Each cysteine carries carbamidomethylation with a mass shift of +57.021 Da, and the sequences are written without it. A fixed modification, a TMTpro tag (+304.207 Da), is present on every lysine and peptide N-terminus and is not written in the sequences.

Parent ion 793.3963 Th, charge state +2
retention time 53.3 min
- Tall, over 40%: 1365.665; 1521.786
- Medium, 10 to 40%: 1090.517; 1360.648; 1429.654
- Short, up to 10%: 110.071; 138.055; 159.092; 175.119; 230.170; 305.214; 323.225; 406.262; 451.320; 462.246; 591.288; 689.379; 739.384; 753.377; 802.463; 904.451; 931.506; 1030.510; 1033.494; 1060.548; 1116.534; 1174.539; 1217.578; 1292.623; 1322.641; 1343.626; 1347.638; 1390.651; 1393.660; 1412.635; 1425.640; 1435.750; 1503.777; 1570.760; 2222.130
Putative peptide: TM[+15.9949]EALEETWR (90%)
Molecular formula: C62[13C]7H109N15[15N]2O23S | Mass error: +0.1 ppm | Bond coverage: 7 of 9 | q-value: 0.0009 | Peptide ends: one end was not made by the enzyme | Order taken from the database: L5-E6, T8-W9
Peak identities: 175.119 -> y1+, 904.451 -> y7+, 159.092 -> immonium W, 591.288 -> y4+, 305.214 -> whole tag, 1116.534 -> y9-CH4SO+, 462.246 -> y3+, 1393.660 -> b9-H2O+, 931.506 -> b6-CH4SO+, 406.262 -> b1+, 1033.494 -> y8+, 1060.548 -> b7-CH4SO+, 689.379 -> b4-CH4SO+, 802.463 -> b5-CH4SO+, 753.377 -> b4+

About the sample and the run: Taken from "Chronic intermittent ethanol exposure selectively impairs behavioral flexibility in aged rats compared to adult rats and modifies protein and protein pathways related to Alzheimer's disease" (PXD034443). Organism: Rattus norvegicus. Sample conditions: material: hippocampus; time: young adult (8 weeks old at start); tmt mix: ethanol gavage and water gavage rats; fraction: 17. Proteins were proteolysed with trypsin. These spectra were measured on Q Exactive HF.